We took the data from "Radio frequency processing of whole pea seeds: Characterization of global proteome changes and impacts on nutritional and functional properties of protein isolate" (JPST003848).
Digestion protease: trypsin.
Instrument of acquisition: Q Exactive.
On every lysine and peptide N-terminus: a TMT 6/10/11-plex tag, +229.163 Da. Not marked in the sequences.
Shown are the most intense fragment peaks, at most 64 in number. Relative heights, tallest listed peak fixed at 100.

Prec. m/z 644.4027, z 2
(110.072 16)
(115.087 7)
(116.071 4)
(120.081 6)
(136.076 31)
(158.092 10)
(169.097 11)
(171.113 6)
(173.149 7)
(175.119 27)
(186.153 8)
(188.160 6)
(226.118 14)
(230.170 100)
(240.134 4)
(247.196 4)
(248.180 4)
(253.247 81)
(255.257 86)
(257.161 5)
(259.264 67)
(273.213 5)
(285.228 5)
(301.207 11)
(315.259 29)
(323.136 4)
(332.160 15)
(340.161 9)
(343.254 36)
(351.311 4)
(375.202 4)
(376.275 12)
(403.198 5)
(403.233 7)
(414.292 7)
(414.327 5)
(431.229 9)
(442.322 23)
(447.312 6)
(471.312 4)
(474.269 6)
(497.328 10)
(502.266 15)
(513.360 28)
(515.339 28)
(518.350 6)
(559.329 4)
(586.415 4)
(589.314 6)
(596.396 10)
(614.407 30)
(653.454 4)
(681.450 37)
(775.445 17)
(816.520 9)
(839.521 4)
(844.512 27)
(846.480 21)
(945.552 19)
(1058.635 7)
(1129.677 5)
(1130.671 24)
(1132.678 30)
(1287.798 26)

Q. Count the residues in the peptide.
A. Length: 10 residues.

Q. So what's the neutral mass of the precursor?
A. It is 1286.791 Da, since (m/z − 1.00728) × 2 gives that value.

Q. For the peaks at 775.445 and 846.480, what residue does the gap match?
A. The distance between the peaks is 71.035, which fits the residue mass of alanine (A), 71.037.

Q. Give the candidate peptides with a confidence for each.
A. LVAPAYVAVR
Confidence: very high, 99%

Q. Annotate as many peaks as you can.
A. 175.119 is y1 +R, 775.445 is y7, 846.480 is y8 +A, 945.552 is y9 +V, 343.254 is b1 +L, 442.322 is b2 +V, 513.360 is b3 +A, 681.450 is b5 +PA, 844.512 is b6 +Y, 158.092 is y1-NH3, 257.161 is y2-NH3, 315.259 is a1, 414.327 is a2, 653.454 is a5, 816.520 is a6, 1287.798 is parent, 240.134 is APA internal, 332.160 is PAY internal, 403.198 is APAY internal, 431.229 is PAYV internal, 502.266 is PAYVA internal, 136.076 is Y immonium, 230.170 is tag ion

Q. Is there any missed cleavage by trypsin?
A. Missed cleavages: none.

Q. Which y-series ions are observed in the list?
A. y1, y7, y8 and y9.

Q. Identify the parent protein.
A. Peptidase A1 domain-containing protein (KIW84_056155, A0A9D5AGK5, Pisum sativum), residues 319 to 328.

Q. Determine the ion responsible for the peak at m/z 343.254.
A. Identity of m/z 343.254: b1 - the first residue (L), charge 1+.